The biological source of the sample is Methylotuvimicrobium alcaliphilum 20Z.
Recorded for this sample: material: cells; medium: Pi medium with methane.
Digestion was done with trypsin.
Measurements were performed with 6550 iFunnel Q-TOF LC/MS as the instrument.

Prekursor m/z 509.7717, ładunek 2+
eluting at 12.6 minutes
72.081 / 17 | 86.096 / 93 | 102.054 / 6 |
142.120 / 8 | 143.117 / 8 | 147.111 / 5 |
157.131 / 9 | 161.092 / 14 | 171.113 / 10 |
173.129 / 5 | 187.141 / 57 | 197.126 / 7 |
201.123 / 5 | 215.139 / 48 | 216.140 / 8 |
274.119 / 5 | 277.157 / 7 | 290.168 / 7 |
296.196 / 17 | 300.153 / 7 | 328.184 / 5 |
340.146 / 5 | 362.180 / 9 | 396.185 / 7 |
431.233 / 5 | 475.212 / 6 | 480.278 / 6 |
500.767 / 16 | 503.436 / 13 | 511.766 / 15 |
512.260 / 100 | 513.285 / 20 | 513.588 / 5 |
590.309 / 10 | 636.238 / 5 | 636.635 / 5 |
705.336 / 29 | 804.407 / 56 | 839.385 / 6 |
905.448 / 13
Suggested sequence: LTVDLDSQK
Posterior probability: 0.99
PTMs: none; Monoisotopic mass: 1017.5342 Da; Mass error: -5.3 ppm; Matched intensity: 56%; From protein: 3-isopropylmalate dehydratase small subunit (leuD, G4SVV5); Location: 148-156; Measured neutral mass: 1017.529 Da
Fragment ions:
m/z 72.081: imm. V
m/z 86.096: imm. L/I
m/z 147.111: y1
m/z 187.141: a2
m/z 197.126: b2-18
m/z 201.123: internal TV
m/z 215.139: b2
m/z 296.196: b3-18
m/z 328.184: internal VDL
m/z 500.767: p-18^2
m/z 590.309: y5
m/z 705.336: y6
m/z 804.407: y7
m/z 905.448: y8